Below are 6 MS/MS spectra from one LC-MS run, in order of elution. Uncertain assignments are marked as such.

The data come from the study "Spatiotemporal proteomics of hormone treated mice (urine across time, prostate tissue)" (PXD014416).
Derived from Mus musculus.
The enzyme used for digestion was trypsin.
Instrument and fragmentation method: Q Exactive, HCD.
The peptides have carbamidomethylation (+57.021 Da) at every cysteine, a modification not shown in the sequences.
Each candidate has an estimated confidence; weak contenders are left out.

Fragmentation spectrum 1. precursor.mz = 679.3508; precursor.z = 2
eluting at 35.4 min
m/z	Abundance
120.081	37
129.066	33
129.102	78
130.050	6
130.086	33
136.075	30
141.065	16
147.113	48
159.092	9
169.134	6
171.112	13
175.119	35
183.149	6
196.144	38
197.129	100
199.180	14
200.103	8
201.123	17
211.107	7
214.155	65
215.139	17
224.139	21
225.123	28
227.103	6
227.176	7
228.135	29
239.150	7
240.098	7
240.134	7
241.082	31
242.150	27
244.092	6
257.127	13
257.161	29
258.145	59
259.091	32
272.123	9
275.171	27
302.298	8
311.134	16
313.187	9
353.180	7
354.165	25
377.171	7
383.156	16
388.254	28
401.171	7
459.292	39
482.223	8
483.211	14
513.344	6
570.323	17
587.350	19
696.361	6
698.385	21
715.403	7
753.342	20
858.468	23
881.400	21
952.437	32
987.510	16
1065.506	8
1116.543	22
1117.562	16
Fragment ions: 147.113 is y1, 275.171 is y2, 388.254 is y3, 459.292 is y4, 587.350 is y5, 715.403 is y6, 858.468 is y7, 987.510 is y8, 1116.543 is y9, 242.150 is b2, 129.102 is y1-18, 130.086 is y1-17, 257.161 is y2-18, 258.145 is y2-17, 570.323 is y5-17, 698.385 is y6-17, 224.139 is b2-18, 225.123 is b2-17, 353.180 is b3-18, 354.165 is b3-17, 482.223 is b4-18, 483.211 is b4-17, 753.342 is b6-18, 881.400 is b7-18, 952.437 is b8-18, 214.155 is a2, 200.103 is internal QA, 241.082 is internal EE-18, 259.091 is internal EE, 272.123 is internal E(me)Q, 313.187 is internal QAL
Best hit: QLEEE(me)QQALQK
Chance of being right: 90%
Molecular formula: C57H96N16O22; Calculated mass: 1356.6885 Da; Intensity explained: 60%; Backbone bonds with an ion: 9 of 10; Order taken from the database: Q1-L2

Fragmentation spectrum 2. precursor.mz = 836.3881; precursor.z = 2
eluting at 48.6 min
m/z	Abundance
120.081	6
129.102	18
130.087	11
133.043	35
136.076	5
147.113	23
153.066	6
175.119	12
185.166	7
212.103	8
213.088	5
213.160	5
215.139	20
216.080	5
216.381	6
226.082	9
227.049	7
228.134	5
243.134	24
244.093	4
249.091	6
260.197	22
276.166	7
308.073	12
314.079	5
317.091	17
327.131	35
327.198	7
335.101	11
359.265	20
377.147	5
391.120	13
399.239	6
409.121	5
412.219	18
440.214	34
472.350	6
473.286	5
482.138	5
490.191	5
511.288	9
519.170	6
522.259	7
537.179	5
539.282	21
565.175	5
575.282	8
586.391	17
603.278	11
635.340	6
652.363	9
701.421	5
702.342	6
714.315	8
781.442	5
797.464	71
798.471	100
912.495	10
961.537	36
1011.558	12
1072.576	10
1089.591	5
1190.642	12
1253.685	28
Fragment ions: 147.113 is y1, 260.197 is y2, 359.265 is y3, 472.350 is y4, 586.391 is y5, 701.421 is y6, 798.471 is y7, 961.537 is y8, 1089.591 is y9, 1190.642 is y10, 335.101 is b3, 482.138 is b4, 129.102 is y1-18, 130.087 is y1-17, 781.442 is y7-17, 1072.576 is y9-17, 317.091 is b3-18, 565.175 is b5-18, 327.131 is internal PDN, 377.147 is internal M(ox)TQ, 409.121 is internal CM(ox)T, 440.214 is internal PDNI, 490.191 is internal YPDN, 537.179 is internal CM(ox)TQ, 539.282 is internal PDNIV, 652.363 is internal PDNIVL, 133.043 is imm(C(cam)), 136.076 is imm(Y)
Best hit: SSCM(ox)TQYPDNIVLK
Chance of being right: 99%
Molecular formula: C70H114N18O25S2; Calculated mass: 1670.7644 Da; Intensity explained: 56%; Backbone bonds with an ion: 11 of 13; Cleavage: one end was not made by the enzyme; Order taken from the database: S1-C3

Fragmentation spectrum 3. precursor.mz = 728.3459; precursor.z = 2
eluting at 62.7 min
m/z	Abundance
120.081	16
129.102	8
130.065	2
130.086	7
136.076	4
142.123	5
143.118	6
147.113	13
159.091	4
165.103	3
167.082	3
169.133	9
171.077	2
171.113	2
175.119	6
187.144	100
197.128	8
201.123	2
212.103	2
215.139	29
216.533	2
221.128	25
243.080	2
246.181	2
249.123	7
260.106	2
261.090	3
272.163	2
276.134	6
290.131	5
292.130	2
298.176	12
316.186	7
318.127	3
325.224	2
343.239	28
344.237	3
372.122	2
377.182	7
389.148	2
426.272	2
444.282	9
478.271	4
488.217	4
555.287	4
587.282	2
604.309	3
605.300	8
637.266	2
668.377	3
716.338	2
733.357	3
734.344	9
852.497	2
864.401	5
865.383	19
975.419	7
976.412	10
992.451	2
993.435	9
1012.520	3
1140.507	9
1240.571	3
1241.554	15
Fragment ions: 147.113 is y1, 246.181 is y2, 444.282 is y4, 604.309 is y5, 733.357 is y6, 864.401 is y7, 993.435 is y8, 1140.507 is y9, 1241.554 is y10, 215.139 is b2, 316.186 is b3, 129.102 is y1-18, 130.086 is y1-17, 325.224 is y3-18, 426.272 is y4-18, 587.282 is y5-17, 975.419 is y8-18, 976.412 is y8-17, 488.217 is y8-18^2+, 197.128 is b2-18, 298.176 is b3-18, 187.144 is a2, 221.128 is internal TF-28, 249.123 is internal TF, 261.090 is internal Q(deam)M, 120.081 is imm(F)
Best hit: TITFQ(deam)MECTPVK
Chance of being right: 45%
Alternative assignments: none of these (confidence 55%)

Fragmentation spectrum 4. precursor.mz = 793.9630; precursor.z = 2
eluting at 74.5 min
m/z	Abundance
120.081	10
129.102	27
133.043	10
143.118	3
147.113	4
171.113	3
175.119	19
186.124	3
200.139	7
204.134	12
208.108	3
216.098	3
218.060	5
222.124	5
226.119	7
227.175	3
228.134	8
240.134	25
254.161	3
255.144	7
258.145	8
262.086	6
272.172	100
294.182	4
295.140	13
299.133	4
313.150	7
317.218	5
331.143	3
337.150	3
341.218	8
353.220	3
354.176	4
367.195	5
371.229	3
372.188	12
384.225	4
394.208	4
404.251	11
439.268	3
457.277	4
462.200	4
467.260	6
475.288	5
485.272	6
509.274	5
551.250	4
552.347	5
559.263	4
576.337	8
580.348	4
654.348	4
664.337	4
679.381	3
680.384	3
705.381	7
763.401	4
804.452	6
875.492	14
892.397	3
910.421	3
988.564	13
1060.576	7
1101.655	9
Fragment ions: 147.113 is y1, 204.134 is y2, 317.218 is y3, 404.251 is y4, 475.288 is y5, 576.337 is y6, 705.381 is y7, 804.452 is y8, 875.492 is y9, 988.564 is y10, 1101.655 is y11, 258.145 is b2, 372.188 is b3, 485.272 is b4, 129.102 is y1-18, 186.124 is y2-18, 457.277 is y5-18, 240.134 is b2-18, 354.176 is b3-18, 467.260 is b4-18, 580.348 is b5-18, 341.218 is internal NIL
Best hit: EKNILIAVETASLGK with an M+1 precursor
Chance of being right: 50%
Alternative assignments: EKNILIAVETASIGK with an M+1 precursor (confidence 50%)

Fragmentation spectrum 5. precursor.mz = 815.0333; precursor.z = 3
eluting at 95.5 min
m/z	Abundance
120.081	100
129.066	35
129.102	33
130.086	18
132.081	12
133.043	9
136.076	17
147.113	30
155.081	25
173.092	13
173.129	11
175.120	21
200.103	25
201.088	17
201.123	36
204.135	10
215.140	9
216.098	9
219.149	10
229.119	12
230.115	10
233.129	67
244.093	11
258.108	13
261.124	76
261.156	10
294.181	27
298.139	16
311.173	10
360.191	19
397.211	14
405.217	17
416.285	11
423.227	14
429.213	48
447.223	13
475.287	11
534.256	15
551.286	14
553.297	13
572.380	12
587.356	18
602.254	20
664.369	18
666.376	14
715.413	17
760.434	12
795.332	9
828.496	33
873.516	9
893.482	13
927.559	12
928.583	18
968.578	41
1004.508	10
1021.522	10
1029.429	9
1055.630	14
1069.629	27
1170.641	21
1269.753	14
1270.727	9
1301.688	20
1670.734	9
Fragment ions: 147.113 is y1, 294.181 is y2, 423.227 is y3, 551.286 is y4, 664.369 is y5, 893.482 is y7, 1021.522 is y8, 129.066 is b2, 200.103 is b3, 795.332 is b9, 1029.429 is b11, 129.102 is y1-18, 130.086 is y1-17, 405.217 is y3-18, 534.256 is y4-17, 1004.508 is y8-17, 120.081 is imm(F)
Best hit: AGAEGSSNVFSMFDQTQIQEFK plus a sodium ion in place of a proton (+21.982 Da), site not determined
Chance of being right: 90%

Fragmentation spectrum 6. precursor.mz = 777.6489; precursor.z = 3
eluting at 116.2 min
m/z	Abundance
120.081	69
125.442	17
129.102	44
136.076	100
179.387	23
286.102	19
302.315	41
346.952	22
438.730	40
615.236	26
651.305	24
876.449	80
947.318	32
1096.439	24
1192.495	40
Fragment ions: 651.305 is y5, 876.449 is y7, 438.730 is y7^2+, 615.236 is b5, 947.318 is b8, 129.102 is y1-18, 120.081 is imm(F), 136.076 is imm(Y)
Best hit: HM(ox)CGLCGDYNDDPKNDFQK with an M+1 precursor
Chance of being right: 55%
Alternative assignments: none of these (confidence 45%)